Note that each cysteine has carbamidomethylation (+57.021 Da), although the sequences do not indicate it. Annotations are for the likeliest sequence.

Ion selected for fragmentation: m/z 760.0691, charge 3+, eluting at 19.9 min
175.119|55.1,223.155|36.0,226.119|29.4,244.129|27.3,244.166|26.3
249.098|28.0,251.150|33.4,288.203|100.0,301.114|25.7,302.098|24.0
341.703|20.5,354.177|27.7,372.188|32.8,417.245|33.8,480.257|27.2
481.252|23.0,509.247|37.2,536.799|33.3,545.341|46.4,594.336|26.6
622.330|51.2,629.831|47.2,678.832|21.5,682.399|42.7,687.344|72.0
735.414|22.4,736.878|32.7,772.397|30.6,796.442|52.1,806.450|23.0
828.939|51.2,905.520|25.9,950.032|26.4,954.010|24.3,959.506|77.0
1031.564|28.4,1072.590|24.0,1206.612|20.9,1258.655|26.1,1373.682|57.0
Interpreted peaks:
175.119	y1 +R
288.203	y2 +L
417.245	y3 +E
545.341	y4 +K
682.399	y5 +H
341.703	y5^2
796.442	y6 +N
959.506	y7 +Y
480.257	y7^2
1072.590	y8 +I
536.799	y8^2
1258.655	y10 +GE
629.831	y10^2
1373.682	y11 +N(deam)
687.344	y11^2
736.878	y12^2 +V
772.397	y13^2 +A
828.939	y14^2 +L
954.010	y16^2 +HI
244.129	b2 +DK
372.188	b3 +Q
509.247	b4 +H
622.330	b5 +I
735.414	b6 +L
806.450	b7 +A
905.520	b8 +V
1206.612	b11 +N(deam)GE
678.832	y11-NH3^2
226.119	b2-H2O
354.177	b3-H2O
481.252	a4
594.336	a5
223.155	HI-CO internal
251.150	HI internal
302.098	N(deam)GE internal
Call: DKQHILAVN(deam)GEIYNHKELR (confident, 99%)
Mods: deamidation on N9; Monoisotopic mass: 2277.1866 Da; Error: -0.5 ppm; Matched intensity: 91%; Bond coverage: 16 of 18; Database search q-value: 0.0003; From protein: asparagine synthase (glutamine-hydrolyzing) (asnB, B6EHL2); Protein positions: 67-85; Organism: Aliivibrio salmonicida; Neutral mass: 2277.185 Da; Order not fixed by the main ion series: D1-K2, G10-E11

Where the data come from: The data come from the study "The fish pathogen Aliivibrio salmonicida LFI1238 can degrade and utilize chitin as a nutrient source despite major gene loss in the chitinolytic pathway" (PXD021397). Sample organism: Aliivibrio salmonicida LFI1238. The sample: strain: LFI1238; medium: minimal medium with 1% beta-chitin as sole carbon source; time: mid-exponential phase. For digestion, trypsin was used. Which instrument and fragmentation? Q Exactive and HCD.